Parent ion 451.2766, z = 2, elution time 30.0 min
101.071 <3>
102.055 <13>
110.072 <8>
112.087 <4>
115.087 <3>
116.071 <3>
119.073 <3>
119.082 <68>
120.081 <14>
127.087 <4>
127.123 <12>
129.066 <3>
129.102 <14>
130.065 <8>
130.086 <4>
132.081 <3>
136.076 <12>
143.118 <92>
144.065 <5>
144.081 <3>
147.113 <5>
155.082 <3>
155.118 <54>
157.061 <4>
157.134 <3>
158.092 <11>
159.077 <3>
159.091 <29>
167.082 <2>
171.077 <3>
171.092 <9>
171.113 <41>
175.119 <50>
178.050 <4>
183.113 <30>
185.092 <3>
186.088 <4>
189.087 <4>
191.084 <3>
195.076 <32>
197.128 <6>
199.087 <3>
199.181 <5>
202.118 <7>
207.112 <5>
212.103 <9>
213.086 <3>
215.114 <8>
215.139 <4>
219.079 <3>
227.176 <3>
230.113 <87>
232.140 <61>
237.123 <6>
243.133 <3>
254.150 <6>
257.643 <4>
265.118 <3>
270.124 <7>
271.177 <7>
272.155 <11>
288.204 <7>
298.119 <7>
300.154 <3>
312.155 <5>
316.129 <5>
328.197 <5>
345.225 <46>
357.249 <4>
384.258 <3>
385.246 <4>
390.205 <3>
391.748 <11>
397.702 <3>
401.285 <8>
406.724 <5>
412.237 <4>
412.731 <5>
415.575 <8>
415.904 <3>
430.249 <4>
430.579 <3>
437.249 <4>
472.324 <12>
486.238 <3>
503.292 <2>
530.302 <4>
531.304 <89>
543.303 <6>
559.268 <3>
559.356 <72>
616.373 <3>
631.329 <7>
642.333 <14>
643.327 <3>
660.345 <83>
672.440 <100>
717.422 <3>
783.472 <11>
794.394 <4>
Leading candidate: TQISALLR
Assignment confidence: 99%
Modifications: none
Error: -0.7 ppm
Matched intensity: 30%
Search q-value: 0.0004
Observed mass: 900.539 Da
Residues whose order the peaks leave open: T1-Q2
Peaks accounted for:
ion	m/z
y6	672.440
b2	230.113
y5	559.356
y1	175.119
y4	472.324
y7-H2O++	391.748
y7-NH3	783.472
y1-NH3	158.092
b2-H2O	212.103
y3	401.285
a2	202.118
y2-NH3	271.177
y2	288.204
imm. R-NH3	112.087
internal ISAL	385.246
imm. Q	101.071
y3-NH3	384.258
b2-NH3	213.086

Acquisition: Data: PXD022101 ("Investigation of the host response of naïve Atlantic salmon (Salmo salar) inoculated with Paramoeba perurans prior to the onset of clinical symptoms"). Sample from Salmo salar. Conditions of this sample: material: blood serum. Peptides were produced with trypsin as the protease. The fragmentation method was HCD, and the measurements were made on Q Exactive.